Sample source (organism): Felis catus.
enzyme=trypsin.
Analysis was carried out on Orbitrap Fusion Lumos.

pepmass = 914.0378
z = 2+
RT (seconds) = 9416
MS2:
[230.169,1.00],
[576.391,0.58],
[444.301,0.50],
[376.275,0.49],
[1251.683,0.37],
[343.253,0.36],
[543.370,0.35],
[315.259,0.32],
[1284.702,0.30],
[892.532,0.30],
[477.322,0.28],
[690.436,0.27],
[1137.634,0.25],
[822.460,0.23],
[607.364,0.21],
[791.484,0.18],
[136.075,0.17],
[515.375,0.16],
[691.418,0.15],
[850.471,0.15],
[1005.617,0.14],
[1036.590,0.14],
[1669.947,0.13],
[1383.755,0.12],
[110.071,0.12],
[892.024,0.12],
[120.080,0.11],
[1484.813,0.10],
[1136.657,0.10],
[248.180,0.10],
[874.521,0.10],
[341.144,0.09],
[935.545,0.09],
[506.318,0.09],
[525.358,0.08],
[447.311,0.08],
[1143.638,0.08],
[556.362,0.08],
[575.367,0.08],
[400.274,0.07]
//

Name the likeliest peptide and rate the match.
[TMT6plex]-LTVFTTLMDVTK[TMT6plex] - 99%

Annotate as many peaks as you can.
  120.080 F immonium
  230.169 cleaved tag
  315.259 a1
  343.253 b1
  376.275 y1
  444.301 b2
  477.322 y2
  515.375 a3
  525.358 b3-H2O
  543.370 b3
  576.391 y3
  690.436 b4
  691.418 y4
  791.484 b5
  822.460 y5
  874.521 b6-H2O
  892.532 b6
  935.545 y6
  1005.617 b7
  1036.590 y7
  1136.657 b8
  1137.634 y8
  1251.683 b9
  1284.702 y9
  1484.813 y11

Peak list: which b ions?
b1, b2, b3, b4, b5, b6, b7, b8 and b9.

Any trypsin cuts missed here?
The peptide contains none.

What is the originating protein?
Acid ceramidase (ASAH1, A0ABI7WUS1), residues 401 to 412.